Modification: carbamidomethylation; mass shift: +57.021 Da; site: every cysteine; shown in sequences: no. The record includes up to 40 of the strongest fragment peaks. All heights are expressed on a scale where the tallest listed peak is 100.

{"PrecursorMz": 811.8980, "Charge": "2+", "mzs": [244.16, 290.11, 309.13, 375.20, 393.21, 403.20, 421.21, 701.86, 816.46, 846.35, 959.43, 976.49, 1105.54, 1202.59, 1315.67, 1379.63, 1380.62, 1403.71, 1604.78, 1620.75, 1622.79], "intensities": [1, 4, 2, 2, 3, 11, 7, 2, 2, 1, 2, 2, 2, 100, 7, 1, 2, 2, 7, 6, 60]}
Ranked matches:
- GYSIPECQK(lac)MLPK	0.65
Interpreted peaks:
- 244.16: y2
- 816.46: y6
- 976.49: y7
- 1105.54: y8
- 1202.59: y9
- 1315.67: y10
- 701.86: y11^2+
- 421.21: b4
- 1379.63: b11
- 290.11: b3-H2O
- 403.20: b4-H2O
- 393.21: a4
- 1622.79: p
- 846.35: int PECQK(lac)M
- 1380.62: b11 isotope

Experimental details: The sample was taken from Mus musculus. Conditions of this sample: material: kidney. Proteins were cut into peptides with trypsin. Measured on timsTOF Pro. The software merged each recognised isotope cluster into one peak at charge 1.